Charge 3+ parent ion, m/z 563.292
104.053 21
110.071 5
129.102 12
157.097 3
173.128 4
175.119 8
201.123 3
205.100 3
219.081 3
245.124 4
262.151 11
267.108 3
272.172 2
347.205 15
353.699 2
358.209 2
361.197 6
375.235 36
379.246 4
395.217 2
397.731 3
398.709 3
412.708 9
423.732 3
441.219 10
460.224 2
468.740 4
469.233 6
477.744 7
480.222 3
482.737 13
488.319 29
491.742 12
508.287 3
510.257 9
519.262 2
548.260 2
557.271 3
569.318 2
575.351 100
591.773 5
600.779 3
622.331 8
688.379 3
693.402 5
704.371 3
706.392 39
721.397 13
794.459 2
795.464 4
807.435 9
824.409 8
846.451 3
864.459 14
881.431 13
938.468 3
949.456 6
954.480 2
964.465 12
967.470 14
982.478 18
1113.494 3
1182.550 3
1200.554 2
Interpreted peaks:
mz,ion
175.119,y1
262.151,y2
375.235,y3
488.319,y4
575.351,y5
706.392,y6
353.699,y6 2+
807.435,y7
864.459,y8
967.470,y9
379.246,b3
508.287,b4
622.331,b6
721.397,b7
824.409,b8
412.708,b8 2+
881.431,b9
441.219,b9 2+
982.478,b10
491.742,b10 2+
1200.554,b12
600.779,b12 2+
245.124,y2-NH3
358.209,y3-NH3
688.379,y6-H2O
395.217,y7-H2O 2+
846.451,y8-H2O
423.732,y8-H2O 2+
949.456,y9-H2O
704.371,b7-NH3
964.465,b10-H2O
482.737,b10-H2O 2+
548.260,b11-H2O 2+
1182.550,b12-H2O
591.773,b12-H2O 2+
693.402,a7
954.480,a10
129.102,int. GV-CO
157.097,int. GV
173.128,int. SL-CO
201.123,int. SL
219.081,int. MS
267.108,int. HE
104.053,M immonium
110.071,H immonium
Candidates: {"KLHEGGVCGTMSLISR": 0.99}
Mods: none
Calculated mass: 1686.8545 Da
Matched intensity: 86%
Bond coverage: 12 of 15
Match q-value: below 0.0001
Source protein: Uncharacterized protein (Amuc_2112, B2UPP3)
Residues: 570-585
Precursor neutral mass: 1686.854 Da
Order not shown by the fragments: K1-H3

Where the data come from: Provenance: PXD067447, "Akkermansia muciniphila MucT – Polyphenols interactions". Source species: Akkermansia muciniphila ATCC BAA-835. Sample details: strain: MucT (ATCC BAA-835); material: cells; medium: basal medium; treatment: vehicle control; time: 21 h. The digest was prepared with trypsin. The fragmentation method was HCD, and the measurements were made on Orbitrap Exploris 480.